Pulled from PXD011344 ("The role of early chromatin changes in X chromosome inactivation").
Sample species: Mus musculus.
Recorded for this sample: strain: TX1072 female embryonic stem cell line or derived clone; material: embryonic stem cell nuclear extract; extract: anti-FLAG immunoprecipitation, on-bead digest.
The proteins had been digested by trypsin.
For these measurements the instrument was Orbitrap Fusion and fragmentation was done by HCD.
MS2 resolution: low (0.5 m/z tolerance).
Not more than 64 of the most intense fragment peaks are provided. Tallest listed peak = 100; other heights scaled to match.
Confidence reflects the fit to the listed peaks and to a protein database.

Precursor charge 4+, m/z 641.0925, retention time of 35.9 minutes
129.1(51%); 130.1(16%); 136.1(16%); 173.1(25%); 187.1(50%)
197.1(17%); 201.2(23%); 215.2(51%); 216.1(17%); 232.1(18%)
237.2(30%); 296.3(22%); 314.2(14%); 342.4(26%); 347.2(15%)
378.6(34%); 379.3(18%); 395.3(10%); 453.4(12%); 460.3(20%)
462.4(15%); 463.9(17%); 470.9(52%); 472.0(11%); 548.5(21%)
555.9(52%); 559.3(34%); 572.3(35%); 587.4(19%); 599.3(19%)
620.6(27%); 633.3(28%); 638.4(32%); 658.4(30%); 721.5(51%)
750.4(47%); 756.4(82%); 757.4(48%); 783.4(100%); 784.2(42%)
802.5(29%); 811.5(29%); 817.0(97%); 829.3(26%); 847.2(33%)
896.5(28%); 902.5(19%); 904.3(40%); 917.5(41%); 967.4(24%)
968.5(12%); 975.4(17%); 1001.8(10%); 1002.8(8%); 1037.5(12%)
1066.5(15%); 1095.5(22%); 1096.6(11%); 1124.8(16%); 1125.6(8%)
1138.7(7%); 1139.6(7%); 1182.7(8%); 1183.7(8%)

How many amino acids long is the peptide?
It contains 23 residues.

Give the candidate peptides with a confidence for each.
ITVEDSDKHLLKSPELPSPQAEK (0.99)

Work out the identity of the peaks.
ion	m/z
y3	347.2
y5	572.3
y7	756.4
y10	1095.5
y10^2	548.5
y11	1182.7
y20^2	1124.8
y20^3	750.4
y21^3	783.4
y22^3	817.0
b2	215.2
b3	314.2
b10	1138.7
b15^2	847.2
y1-H2O	129.1
b2-H2O	197.1
b3-H2O	296.3
a2	187.1
y7 M+1	757.4
y10 M+1	1096.6
b10 M+1	1139.6